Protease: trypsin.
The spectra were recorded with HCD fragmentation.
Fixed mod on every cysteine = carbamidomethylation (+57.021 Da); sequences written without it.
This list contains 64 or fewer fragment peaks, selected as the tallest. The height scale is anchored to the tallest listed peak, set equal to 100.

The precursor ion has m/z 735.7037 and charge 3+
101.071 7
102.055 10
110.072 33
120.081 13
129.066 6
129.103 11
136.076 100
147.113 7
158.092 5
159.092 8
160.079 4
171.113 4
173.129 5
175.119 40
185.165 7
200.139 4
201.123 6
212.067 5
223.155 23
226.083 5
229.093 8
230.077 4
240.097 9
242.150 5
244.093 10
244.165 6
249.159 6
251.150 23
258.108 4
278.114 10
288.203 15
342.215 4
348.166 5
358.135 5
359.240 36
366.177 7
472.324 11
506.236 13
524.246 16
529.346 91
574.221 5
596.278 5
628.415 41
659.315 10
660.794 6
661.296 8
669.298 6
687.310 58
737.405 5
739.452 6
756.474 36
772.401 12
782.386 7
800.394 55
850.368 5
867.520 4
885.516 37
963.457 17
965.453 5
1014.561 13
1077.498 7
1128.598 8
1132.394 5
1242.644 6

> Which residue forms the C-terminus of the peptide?
R, that is, arginine.

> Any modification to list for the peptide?
No, nothing to report.

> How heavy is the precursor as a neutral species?
2204.089 Da. Working: subtract the proton mass 1.00728 from the m/z, then multiply by 3.

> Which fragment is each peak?
175.119 [y1] | 288.203 [y2] | 359.240 [y3] | 472.324 [y4] | 529.346 [y5] | 628.415 [y6] | 756.474 [y7] | 885.516 [y8] | 1014.561 [y9] | 1128.598 [y10] | 1242.644 [y11] | 251.150 [b2] | 366.177 [b3] | 524.246 [b5] | 687.310 [b6] | 800.394 [b7] | 963.457 [b8] | 1077.498 [b9] | 596.278 [b10++] | 660.794 [b11++] | 158.092 [y1-NH3] | 342.215 [y3-NH3] | 739.452 [y7-NH3] | 348.166 [b3-H2O] | 506.236 [b5-H2O] | 669.298 [b6-H2O] | 782.386 [b7-H2O] | 223.155 [a2] | 659.315 [a6] | 772.401 [a7] | 171.113 [GL internal] | 226.083 [NE-H2O internal] | 229.093 [NN internal] | 240.097 [EQ-H2O internal] | 242.150 [GLA internal] | 244.093 [NE internal] | 258.108 [EQ internal] | 278.114 [YN internal] | 358.135 [NNE internal] | 101.071 [imm(Q)] | 102.055 [imm(E)] | 110.072 [imm(H)] | 136.076 [imm(Y)] | 661.296 [b11++ 13C]

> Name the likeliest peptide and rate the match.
{"HIDSAYLYNNEEQVGLAIR": 0.99}

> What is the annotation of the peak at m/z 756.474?
Assignment for m/z 756.474: y7, i.e. the last 7 residues (QVGLAIR), charge 1+.